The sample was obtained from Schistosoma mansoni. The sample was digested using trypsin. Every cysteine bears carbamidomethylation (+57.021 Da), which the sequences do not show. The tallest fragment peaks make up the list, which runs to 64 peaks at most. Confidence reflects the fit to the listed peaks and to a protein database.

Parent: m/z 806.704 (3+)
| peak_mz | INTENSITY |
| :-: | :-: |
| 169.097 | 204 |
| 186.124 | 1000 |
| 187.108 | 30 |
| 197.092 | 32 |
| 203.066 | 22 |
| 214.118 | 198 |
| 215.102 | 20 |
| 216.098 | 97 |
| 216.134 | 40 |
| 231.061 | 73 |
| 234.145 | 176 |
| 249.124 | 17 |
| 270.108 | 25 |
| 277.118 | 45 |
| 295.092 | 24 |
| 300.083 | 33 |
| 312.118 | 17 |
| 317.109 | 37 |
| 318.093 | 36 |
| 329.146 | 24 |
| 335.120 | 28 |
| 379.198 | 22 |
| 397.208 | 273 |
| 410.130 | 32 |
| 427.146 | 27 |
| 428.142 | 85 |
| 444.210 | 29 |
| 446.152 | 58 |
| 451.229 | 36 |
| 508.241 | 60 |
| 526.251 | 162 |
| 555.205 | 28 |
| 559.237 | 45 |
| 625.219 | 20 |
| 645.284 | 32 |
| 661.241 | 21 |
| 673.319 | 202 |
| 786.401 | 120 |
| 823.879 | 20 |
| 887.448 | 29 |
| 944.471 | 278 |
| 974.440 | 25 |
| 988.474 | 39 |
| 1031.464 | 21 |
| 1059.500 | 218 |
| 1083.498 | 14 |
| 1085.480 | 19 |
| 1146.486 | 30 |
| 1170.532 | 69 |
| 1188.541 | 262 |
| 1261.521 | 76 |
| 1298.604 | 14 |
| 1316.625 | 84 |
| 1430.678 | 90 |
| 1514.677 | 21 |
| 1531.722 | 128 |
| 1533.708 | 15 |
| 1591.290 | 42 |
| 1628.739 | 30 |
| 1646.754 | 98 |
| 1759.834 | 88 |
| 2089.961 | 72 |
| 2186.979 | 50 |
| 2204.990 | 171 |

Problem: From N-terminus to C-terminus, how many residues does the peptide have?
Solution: It has 21 residues.

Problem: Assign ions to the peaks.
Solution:
- y2, 234.145
- y3, 397.208
- y4, 526.251
- y5, 673.319
- y6, 786.401
- y7, 887.448
- y8, 944.471
- y9, 1059.500
- y10, 1188.541
- y11, 1316.625
- y12, 1430.678
- y13, 1531.722
- y14, 1646.754
- y14²⁺, 823.879
- y15, 1759.834
- y18, 2089.961
- y19, 2204.990
- b2, 214.118
- b3, 329.146
- y2-H2O, 216.134
- y3-H2O, 379.198
- y4-H2O, 508.241
- y10-H2O, 1170.532
- y14-H2O, 1628.739
- y19-H2O, 2186.979
- b2-NH3, 197.092
- b3-NH3, 312.118
- b4-NH3, 427.146
- a2, 186.124
- int(VD-CO), 187.108
- int(DS), 203.066
- int(VD), 215.102
- int(SQ), 216.098
- int(DD), 231.061
- int(FE-CO), 249.124
- int(FE), 277.118
- int(DDS-H2O), 300.083
- int(DDS), 318.093
- int(DSQL), 444.210
- int(DDSQ), 446.152

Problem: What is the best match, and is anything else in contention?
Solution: NVDDSQLDTNKEDGTLFEYSK
Estimated confidence: high

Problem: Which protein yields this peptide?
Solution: Uncharacterized protein (A0A5K4EAW1), residues 41 to 61 (other genes whose proteins hold it: 1).

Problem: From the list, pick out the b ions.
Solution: b2 and b3.

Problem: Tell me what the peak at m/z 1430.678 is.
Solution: Peak at m/z 1430.678, assigned y12: the last 12 residues (NKEDGTLFEYSK), charge 1+.

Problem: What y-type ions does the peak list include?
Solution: y2, y3, y4, y5, y6, y7, y8, y9, y10, y11, y12, y13, y14, y15, y18 and y19.